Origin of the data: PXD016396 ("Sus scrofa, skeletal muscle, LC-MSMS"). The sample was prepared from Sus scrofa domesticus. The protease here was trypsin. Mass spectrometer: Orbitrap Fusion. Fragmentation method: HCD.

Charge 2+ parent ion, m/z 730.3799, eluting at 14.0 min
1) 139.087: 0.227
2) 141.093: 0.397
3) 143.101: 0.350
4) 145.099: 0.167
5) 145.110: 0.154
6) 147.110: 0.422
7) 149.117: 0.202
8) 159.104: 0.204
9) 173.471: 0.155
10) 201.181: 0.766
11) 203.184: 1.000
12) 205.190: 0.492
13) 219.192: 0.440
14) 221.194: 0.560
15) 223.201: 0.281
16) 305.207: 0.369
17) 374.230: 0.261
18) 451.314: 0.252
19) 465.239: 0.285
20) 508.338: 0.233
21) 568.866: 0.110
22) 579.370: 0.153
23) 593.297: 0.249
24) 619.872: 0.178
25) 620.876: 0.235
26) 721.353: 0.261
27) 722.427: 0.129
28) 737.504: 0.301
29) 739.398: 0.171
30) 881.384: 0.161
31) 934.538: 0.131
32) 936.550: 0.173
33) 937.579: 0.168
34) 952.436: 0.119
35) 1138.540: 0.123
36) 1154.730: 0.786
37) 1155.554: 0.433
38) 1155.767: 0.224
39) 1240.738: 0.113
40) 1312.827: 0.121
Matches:
1) (itraq8)-C(cam)QQC(cam)AGK(itraq8) | 99%
Mods: an iTRAQ 8-plex tag on the N-terminus, carbamidomethylation on C1, carbamidomethylation on C4 and an iTRAQ 8-plex tag on K7
Chemical formula: C45[13C]14H102N18[15N]2O18S2
Precursor error: -5.5 ppm
Explained intensity: 18%
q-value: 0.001
Precursor neutral mass: 1458.745 Da
Cleavage: one end was not made by the enzyme
Labelled peaks: 451.31 y(1), 508.34 y(2), 579.37 y(3), 739.40 y(4), 465.24 b(1), 593.30 b(2), 721.35 b(3), 881.38 b(4), 305.21 whole tag